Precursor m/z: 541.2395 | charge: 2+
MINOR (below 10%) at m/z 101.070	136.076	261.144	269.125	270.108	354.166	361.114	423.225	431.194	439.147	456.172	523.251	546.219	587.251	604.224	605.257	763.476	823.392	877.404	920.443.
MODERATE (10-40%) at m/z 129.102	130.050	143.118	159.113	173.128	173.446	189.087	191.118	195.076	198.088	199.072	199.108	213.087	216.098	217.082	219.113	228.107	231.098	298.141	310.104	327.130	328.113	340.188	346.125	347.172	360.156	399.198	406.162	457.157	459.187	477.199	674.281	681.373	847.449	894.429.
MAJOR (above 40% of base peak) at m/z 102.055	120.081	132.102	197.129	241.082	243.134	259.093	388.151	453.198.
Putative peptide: EEFAQSEEL
Confidence: 99%
Could also be: none found
Mods: none
Formula: C46H68N10O20
Precursor mass error: +3.1 ppm
Cleavages seen: 6 of 8
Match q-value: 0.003
Organism: Homo sapiens
Precursor neutral mass: 1080.464 Da
Peak assignments: 101.070: Q immonium; 102.055: a1; 120.081: F immonium; 132.102: y1; 189.087: internal SE-CO; 191.118: internal FA-CO; 198.088: internal QS-H2O; 199.072: internal SE-H2O; 216.098: internal QS; 217.082: internal SE; 219.113: internal FA; 231.098: a2; 241.082: b2-H2O; 243.134: y2-H2O; 259.093: b2; 261.144: y2; 328.113: internal SEE-H2O; 346.125: internal SEE; 347.172: internal FAQ; 388.151: b3-H2O; 406.162: b3; 459.187: b4-H2O; 477.199: b4; 587.251: b5-H2O; 605.257: b5; 674.281: b6-H2O; 823.392: y7

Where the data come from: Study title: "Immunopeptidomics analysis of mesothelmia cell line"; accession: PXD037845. In terms of species, the sample is from Homo sapiens. Take into account that no protease digestion was applied to these peptides. Analysis was carried out on Orbitrap Fusion.